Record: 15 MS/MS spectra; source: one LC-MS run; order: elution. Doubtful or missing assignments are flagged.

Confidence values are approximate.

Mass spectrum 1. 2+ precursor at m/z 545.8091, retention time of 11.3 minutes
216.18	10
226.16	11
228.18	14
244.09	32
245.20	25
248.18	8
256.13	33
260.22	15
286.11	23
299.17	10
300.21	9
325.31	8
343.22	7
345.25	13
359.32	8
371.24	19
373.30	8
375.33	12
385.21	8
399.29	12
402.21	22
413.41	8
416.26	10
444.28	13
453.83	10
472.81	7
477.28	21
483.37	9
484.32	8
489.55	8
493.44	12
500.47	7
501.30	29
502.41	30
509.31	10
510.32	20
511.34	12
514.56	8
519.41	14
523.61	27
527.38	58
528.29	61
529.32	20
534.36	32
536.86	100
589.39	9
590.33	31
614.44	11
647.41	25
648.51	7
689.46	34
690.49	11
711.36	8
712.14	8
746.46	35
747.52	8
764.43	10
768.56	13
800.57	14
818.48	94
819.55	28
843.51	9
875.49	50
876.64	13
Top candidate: (cam)-SKEVLTQTK (40%) or SKE(cam)VLTQTK (15%) or SK(cam)EVLTQTK (15%) or other (30%)
Peak identities (best match):
y2+	248.18
b2-NH3+	256.13
y6++	345.25
b3-NH3+	385.21
b3+	402.21
b8++	472.81
y4+	477.28
b4+	501.30
parent-H2O++	536.86
y5+	590.33
b5+	614.44
y6+	689.46
y6+ M+1	690.49
y7+	818.48
y7+ M+1	819.55
b7+	843.51

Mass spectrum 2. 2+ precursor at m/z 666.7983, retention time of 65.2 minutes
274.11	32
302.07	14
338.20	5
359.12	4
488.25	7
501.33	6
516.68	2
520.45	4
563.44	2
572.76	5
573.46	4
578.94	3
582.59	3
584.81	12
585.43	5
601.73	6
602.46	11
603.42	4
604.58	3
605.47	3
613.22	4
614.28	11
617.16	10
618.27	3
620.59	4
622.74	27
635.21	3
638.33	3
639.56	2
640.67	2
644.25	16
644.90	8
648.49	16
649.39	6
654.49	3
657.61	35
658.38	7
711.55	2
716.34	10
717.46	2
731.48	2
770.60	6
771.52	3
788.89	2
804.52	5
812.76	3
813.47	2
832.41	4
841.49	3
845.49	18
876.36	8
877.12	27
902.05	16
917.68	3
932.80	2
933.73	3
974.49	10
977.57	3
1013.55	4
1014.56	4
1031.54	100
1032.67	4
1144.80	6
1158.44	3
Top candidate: (cam)-MLGEENTYYR (85%) or other (15%)
Peak identities:
a2+	274.11
b2+	302.07
y2+	338.20
b4+	488.25
y3+	501.33
y4-NH3+	585.43
y4+	602.46
y4+ M+1	603.42
b5+	617.16
b5+ M+1	618.27
parent-H2O++	657.61
y5+	716.34
y5+ M+1	717.46
b6+	731.48
b7+	832.41
y6+	845.49
y7+	974.49
b8-H2O+	977.57
y8-H2O+	1013.55
y8-NH3+	1014.56
y8+	1031.54
y8+ M+1	1032.67
b9+	1158.44

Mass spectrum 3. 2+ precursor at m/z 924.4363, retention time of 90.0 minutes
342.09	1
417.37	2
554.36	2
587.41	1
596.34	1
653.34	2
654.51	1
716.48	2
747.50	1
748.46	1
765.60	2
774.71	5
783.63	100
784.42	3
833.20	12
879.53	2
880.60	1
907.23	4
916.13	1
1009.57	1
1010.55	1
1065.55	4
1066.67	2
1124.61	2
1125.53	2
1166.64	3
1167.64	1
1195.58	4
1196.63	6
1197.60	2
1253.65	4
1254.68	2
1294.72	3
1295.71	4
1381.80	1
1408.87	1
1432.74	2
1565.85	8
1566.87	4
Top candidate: PEDVLVADDFSNDANVK (90%)
Peak identities:
y11+	1195.58
y12+	1294.72

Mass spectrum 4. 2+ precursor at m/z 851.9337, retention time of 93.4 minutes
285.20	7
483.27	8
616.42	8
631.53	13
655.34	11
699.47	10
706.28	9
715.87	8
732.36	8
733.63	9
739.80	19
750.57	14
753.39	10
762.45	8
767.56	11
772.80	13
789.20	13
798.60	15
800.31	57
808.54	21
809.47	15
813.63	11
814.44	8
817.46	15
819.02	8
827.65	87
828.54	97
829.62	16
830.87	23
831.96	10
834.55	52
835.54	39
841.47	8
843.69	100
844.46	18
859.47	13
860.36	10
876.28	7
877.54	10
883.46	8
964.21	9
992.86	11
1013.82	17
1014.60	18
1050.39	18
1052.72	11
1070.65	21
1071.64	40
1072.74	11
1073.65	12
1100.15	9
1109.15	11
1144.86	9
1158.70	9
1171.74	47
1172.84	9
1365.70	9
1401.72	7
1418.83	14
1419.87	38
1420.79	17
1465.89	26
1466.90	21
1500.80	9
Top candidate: NGISC(cam)TGWPVATIAAGK (90%)
Peak identities:
b3+	285.20
b6-NH3+	616.42
y7+	631.53
y9+	827.65
b8-NH3+	859.47
b8+	876.28
y10+	1013.82
y11-H2O+	1052.72
y11+	1070.65
y12+	1171.74
y12+ M+1	1172.84
y14-NH3+	1401.72
y14+	1418.83

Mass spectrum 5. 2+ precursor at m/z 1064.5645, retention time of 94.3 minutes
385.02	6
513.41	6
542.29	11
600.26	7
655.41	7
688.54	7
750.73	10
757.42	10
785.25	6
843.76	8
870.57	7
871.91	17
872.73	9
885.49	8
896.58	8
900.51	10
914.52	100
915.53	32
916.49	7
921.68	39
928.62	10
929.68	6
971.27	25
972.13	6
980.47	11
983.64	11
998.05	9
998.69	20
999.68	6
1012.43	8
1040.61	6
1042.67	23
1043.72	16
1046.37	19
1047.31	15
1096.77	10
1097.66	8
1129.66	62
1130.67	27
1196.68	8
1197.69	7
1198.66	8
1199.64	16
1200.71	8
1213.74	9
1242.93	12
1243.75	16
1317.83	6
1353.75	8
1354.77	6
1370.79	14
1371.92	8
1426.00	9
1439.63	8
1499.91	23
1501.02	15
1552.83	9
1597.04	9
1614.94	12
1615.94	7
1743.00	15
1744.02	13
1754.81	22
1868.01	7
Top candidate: GEVVGADEQISKPEISDLIK as its M+1 isotope (99%)
Peak identities:
b4+	385.02
b6+	513.41
a7+	600.26
y6+	688.54
y13++	750.73
b8+	757.42
y15++	843.76
y16++	871.91
b9+	885.49
y8-H2O+	896.58
y8+	914.52
y8+ M+1	915.53
y17++	921.68
y18++	971.27
b10-H2O+	980.47
b10+	998.69
b10+ M+1	999.68
y9+	1042.67
y9+ M+1	1043.72
y10+	1129.66
y10+ M+1	1130.67
b12-NH3+	1196.68
b12-NH3+ M+1	1197.69
b12+	1213.74
y11+	1242.93
y12-NH3+	1353.75
y12-NH3+ M+1	1354.77
y12+	1370.79
y12+ M+1	1371.92
b14+	1439.63
y13+	1499.91
y13+ M+1	1501.02
b15+	1552.83
y14+	1614.94
y14+ M+1	1615.94
y16+	1743.00
y16+ M+1	1744.02
b17+	1754.81
b18+	1868.01

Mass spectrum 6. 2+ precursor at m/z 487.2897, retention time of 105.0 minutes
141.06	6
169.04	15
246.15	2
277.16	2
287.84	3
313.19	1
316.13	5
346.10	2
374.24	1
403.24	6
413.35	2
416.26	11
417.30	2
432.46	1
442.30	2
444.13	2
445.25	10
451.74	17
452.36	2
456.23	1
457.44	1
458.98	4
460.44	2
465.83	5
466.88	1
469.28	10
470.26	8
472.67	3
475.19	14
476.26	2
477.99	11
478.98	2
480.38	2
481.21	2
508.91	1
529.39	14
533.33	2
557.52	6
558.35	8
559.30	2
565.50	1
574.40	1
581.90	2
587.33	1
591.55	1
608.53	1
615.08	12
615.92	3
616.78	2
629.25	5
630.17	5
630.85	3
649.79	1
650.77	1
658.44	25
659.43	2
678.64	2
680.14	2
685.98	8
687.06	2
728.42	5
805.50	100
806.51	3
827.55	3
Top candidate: (+26)-AAFEIGLVK (80%) or other (20%)
Peak identities:
a2+	141.06
b2+	169.04
b3+	316.13
y7++	403.24
y4+	416.26
b4+	445.25
y5+	529.39
b5+	558.35
b5+ M+1	559.30
y6+	658.44
y6+ M+1	659.43
b7+	728.42
y7+	805.50
y7+ M+1	806.51
b8+	827.55

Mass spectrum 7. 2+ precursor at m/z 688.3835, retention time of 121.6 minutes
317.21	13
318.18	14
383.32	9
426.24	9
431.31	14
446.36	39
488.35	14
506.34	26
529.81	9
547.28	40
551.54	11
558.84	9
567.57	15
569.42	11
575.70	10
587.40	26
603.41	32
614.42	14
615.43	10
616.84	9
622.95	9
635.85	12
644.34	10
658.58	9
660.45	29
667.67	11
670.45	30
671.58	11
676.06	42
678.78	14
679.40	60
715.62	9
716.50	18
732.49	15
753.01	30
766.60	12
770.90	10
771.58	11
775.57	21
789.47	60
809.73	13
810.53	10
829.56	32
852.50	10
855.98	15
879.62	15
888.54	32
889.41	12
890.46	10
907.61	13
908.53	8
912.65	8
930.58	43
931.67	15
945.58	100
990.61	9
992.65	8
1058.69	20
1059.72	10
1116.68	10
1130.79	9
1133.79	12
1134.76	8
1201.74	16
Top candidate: GLFIGVELTEAAR (99%)
Peak identities:
y3+	317.21
b3+	318.18
b4+	431.31
y4+	446.36
b5+	488.35
y5+	547.28
b6-H2O+	569.42
b6+	587.40
y11++	603.41
y6+	660.45
parent-H2O++	679.40
b7+	716.50
y7+	789.47
b8+	829.56
y8+	888.54
y8+ M+1	889.41
b9-H2O+	912.65
b9+	930.58
b9+ M+1	931.67
y9+	945.58
y10+	1058.69
b11+	1130.79
b12+	1201.74

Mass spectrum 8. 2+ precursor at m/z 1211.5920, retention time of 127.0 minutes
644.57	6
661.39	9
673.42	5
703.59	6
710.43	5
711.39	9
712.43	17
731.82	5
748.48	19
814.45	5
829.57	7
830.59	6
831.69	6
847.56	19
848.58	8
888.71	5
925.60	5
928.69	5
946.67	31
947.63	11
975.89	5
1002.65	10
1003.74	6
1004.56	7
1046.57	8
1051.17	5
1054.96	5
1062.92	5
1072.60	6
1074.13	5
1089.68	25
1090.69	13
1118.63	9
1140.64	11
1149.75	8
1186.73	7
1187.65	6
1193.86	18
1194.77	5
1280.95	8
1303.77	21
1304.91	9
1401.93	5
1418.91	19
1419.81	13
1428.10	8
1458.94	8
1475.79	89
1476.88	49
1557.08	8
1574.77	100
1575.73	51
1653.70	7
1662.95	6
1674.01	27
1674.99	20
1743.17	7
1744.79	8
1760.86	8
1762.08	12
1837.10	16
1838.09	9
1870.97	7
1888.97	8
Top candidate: DQLDLYVVGDVDSNQVQSAIDK as its M+1 isotope (99%)
Peak identities:
y6+	661.39
b6+	748.48
b7-H2O+	829.57
b7+	847.56
b7+ M+1	848.58
y8+	888.71
b8-H2O+	928.69
b8+	946.67
b8+ M+1	947.63
y9+	1002.65
y10-NH3+	1072.60
y10+	1089.68
b10+	1118.63
y11-H2O+	1186.73
y12+	1303.77
y12+ M+1	1304.91
y13+	1418.91
b13+	1419.81
y14+	1475.79
y14+ M+1	1476.88
y15+	1574.77
y15+ M+1	1575.73
y16+	1674.01
y16+ M+1	1674.99
b16+	1760.86
y17+	1837.10
y17+ M+1	1838.09
b17-H2O+	1870.97
b17+	1888.97

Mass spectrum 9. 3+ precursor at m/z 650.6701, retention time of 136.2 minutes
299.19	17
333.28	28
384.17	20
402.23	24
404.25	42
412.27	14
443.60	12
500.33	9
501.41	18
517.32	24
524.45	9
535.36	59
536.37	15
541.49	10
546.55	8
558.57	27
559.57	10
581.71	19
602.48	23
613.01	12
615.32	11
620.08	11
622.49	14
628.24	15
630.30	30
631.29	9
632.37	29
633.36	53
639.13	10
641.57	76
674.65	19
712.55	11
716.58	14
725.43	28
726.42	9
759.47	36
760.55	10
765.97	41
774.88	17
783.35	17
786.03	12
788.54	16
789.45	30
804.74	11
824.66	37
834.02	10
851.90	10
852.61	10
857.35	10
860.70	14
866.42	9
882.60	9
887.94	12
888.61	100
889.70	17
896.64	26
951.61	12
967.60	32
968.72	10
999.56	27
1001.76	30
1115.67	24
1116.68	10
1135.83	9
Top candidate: (cam)-ILENFDPIYDATVVQR (65%) or other (35%)
Peak identities:
y3+	402.23
b8++	500.33
y4+	501.41
y10++ or b9++	581.71
y5+	602.48
y11++	639.13
y12++	712.55
b12-H2O++	716.58
b12++	725.43
b13-H2O++	765.97
b13++	774.88
y7+	788.54
b6+	789.45
b14++	824.66
y14++	834.02
b15++	888.61
y8+	951.61
b8+	999.56

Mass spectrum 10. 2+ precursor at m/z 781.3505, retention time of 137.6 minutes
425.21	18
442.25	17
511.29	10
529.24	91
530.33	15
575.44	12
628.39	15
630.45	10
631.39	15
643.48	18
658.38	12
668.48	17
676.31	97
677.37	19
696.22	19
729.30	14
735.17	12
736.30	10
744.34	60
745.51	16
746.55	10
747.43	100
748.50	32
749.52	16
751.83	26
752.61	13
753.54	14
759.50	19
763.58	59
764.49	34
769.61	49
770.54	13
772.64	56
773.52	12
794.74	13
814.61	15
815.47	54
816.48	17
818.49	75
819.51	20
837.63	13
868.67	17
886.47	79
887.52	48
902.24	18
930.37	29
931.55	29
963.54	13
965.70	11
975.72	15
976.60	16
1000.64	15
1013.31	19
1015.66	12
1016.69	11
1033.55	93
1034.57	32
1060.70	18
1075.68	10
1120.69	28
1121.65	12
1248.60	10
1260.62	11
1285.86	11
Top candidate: DWAEELAAFSQSAH (99%)
Peak identities:
y4-NH3+	425.21
y4+	442.25
y5-H2O+	511.29
y5+	529.24
y5+ M+1	530.33
b5+	631.39
y6-H2O+	658.38
y6+	676.31
y6+ M+1	677.37
b6+	744.34
b6+ M+1	745.51
y7+	747.43
y7+ M+1	748.50
parent-H2O++	772.64
b7+	815.47
b7+ M+1	816.48
y8+	818.49
y8+ M+1	819.51
b8+	886.47
b8+ M+1	887.52
y9+	931.55
b9+	1033.55
b9+ M+1	1034.57
y10+	1060.70
b10+	1120.69
b10+ M+1	1121.65
b11+	1248.60
y12+	1260.62

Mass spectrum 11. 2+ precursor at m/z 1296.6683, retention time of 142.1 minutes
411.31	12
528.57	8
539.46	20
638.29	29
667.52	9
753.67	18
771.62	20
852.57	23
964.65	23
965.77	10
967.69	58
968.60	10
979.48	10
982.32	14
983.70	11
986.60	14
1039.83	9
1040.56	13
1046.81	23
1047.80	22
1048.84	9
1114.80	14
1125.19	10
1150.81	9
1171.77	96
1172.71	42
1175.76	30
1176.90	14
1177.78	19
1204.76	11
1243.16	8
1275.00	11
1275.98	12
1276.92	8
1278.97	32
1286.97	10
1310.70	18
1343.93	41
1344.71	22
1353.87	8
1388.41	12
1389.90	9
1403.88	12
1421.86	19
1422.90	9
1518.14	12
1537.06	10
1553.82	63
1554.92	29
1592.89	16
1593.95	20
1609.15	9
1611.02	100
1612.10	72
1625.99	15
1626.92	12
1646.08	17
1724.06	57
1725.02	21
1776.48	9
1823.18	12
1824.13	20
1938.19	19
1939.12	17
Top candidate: QQGELVDVLGPLGN(deam)GFPVNEVQPGK (98%)
Peak identities:
y4-H2O+	411.31
y5+	528.57
b5-NH3+	539.46
y7+	771.62
b8-NH3+ or y8-H2O+	852.57
b9-H2O+	964.65
b9-H2O+ M+1	965.77
y9+	967.69
y9+ M+1	968.60
b10+	1039.83
y10+	1114.80
y11+	1171.77
y11+ M+1	1172.71
y13+	1343.93
b14-H2O+	1403.88
b14+	1421.86
b14+ M+1	1422.90
y15+	1553.82
y15+ M+1	1554.92
y16-NH3+	1593.95
y16+	1611.02
y16+ M+1	1612.10
b16+	1625.99
b16+ M+1	1626.92
y17+	1724.06
y17+ M+1	1725.02
y18+	1823.18
y19+	1938.19
y19+ M+1	1939.12

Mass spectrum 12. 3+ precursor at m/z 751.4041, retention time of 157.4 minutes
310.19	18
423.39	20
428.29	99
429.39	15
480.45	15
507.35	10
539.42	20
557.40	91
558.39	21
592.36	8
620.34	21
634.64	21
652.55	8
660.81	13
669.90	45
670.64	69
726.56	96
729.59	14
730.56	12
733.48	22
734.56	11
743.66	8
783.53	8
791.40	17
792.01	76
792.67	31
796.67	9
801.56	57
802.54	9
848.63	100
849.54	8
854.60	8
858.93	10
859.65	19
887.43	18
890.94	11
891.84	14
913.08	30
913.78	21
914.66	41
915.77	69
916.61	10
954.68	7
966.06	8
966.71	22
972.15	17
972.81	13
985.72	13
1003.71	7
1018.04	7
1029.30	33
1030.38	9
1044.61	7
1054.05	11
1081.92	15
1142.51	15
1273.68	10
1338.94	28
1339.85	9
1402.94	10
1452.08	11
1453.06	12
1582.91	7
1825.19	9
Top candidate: (+26)-VAILGGGDSAVDWALMLEPIAK (85%) or other (15%)
Peak identities:
b3+	310.19
b4+	423.39
y4+	428.29
y4+ M+1	429.39
b5+	480.45
y5-H2O+	539.42
y5+	557.40
y5+ M+1	558.39
b13++	634.64
y6-H2O+	652.55
b14++	669.90
y6+	670.64
b15++	726.56
b16++	792.01
b9+	796.67
y7+	801.56
y7+ M+1	802.54
b17++	848.63
y16++	858.93
y17++	887.43
b18++	913.08
y8+	914.66
y18++	915.77
b11+	966.71
y19++	972.15
y9+	985.72
b20++	1018.04
b21-H2O++	1044.61
b14+	1338.94
b14+ M+1	1339.85
b15+	1452.08
b16+	1582.91
b18+	1825.19

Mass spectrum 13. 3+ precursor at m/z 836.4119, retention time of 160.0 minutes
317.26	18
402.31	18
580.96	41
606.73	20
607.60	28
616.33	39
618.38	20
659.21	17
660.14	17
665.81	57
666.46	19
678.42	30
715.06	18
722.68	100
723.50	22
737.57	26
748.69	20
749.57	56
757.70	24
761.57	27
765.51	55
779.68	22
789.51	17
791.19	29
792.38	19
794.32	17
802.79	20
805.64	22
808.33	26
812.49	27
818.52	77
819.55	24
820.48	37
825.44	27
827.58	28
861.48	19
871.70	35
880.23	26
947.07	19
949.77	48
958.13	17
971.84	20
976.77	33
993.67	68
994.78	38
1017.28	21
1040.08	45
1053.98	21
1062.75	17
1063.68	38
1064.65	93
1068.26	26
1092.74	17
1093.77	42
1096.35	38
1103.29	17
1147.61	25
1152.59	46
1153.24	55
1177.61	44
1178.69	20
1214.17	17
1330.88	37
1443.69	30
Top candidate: (+26)-FLDFEAAENPAVIANNFDWIGK (85%) or other (15%)
Peak identities:
y3+	317.26
b3+	402.31
b11-H2O++	607.60
b11++	616.33
y5+	618.38
b12++	665.81
b5+	678.42
b13++	722.68
b6+	749.57
y6+	765.51
b7+	820.48
y7-H2O+	861.48
y16++	880.23
b8+	949.77
y8+	993.67
y8+ M+1	994.78
y19++	1053.98
b9+	1063.68
y9+	1064.65
b19++	1096.35
b20++	1152.59
y10+	1177.61
y10+ M+1	1178.69
b12+	1330.88
b13+	1443.69

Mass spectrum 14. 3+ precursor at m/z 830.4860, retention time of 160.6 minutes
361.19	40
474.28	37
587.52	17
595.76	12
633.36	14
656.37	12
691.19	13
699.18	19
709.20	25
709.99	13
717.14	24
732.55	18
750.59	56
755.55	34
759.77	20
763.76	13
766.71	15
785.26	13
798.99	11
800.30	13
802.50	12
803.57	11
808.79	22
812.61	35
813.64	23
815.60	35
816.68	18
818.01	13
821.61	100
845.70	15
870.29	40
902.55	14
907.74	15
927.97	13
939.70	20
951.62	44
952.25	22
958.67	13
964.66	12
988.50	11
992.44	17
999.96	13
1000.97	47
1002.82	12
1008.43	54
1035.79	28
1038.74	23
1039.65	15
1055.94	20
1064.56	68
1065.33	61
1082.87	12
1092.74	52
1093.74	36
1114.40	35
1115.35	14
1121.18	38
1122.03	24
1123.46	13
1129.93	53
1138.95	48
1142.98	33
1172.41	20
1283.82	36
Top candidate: LVGMSPAVALVTSGIGTLAYLLITK as its M+1 isotope (99%)
Peak identities:
y3+	361.19
y4+	474.28
y5+	587.52
b7+	656.37
b15++	699.18
y14-H2O++	717.14
y6-H2O+	732.55
y6+	750.59
b8+	755.55
y15-H2O++	766.71
y7+	821.61
b19++	870.29
b10+	939.70
b20++	951.62
y20++	1000.97
b21++	1008.43
y9+	1035.79
b11+	1038.74
b11+ M+1	1039.65
b22-H2O++	1055.94
b22++	1064.56
y10+	1092.74
y10+ M+1	1093.74
b23++	1121.18
y23++	1138.95
b14+	1283.82

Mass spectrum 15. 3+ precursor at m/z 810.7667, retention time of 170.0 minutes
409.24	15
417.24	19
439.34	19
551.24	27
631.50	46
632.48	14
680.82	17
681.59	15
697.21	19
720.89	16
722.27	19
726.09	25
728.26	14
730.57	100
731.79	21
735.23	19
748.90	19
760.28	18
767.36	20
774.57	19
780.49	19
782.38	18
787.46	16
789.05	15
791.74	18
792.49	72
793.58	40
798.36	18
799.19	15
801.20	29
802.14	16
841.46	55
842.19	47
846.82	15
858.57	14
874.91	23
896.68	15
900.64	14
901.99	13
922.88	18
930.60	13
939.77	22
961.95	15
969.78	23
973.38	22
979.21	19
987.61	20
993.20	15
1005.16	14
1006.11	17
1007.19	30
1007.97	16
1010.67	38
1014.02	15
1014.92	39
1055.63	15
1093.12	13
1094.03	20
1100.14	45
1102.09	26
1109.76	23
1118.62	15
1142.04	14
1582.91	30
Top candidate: NVGLALIDSETSEIGTVVDVEIR as its M+1 isotope (85%) or other (15%)
Peak identities:
y3+	417.24
y5+	631.50
y5+ M+1	632.48
b14++	722.27
y6+	730.57
b16++	801.20
b17-H2O++	841.46
y16++	874.91
y8+	930.60
y9+	987.61
b20++	1007.19
b16-H2O+	1582.91

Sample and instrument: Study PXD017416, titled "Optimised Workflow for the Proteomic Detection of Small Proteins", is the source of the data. The sample comes from Bacillus subtilis subsp. subtilis str. 168. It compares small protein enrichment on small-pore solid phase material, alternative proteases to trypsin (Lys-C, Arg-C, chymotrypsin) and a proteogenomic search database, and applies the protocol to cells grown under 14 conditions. Cleaved with trypsin. Fragmentation: CID. Low-resolution MS/MS; allow 0.5 m/z on fragment masses.